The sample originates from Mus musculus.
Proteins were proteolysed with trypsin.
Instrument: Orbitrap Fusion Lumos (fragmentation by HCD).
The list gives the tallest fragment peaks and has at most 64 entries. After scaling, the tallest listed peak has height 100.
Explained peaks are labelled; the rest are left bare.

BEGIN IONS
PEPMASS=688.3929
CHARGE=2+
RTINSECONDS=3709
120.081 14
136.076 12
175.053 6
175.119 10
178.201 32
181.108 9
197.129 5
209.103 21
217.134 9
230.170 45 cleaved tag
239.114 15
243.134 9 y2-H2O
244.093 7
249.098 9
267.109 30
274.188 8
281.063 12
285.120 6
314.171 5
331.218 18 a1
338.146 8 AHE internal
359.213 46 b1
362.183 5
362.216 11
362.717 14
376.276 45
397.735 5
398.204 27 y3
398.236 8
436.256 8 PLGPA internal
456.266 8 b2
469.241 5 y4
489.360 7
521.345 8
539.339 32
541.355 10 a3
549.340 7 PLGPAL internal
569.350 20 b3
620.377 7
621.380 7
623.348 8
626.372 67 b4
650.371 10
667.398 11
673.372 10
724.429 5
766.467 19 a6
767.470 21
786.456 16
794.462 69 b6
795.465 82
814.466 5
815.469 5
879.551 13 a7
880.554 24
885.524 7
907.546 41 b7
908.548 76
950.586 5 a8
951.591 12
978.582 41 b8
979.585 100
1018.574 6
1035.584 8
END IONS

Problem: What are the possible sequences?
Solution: [+229.1629]-EPLGPALAHEL
Conf.: very strong, 99%

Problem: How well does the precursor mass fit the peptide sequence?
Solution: The deviation from the calculated m/z of 688.3928 is +0.2 ppm.

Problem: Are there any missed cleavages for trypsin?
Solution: It has none.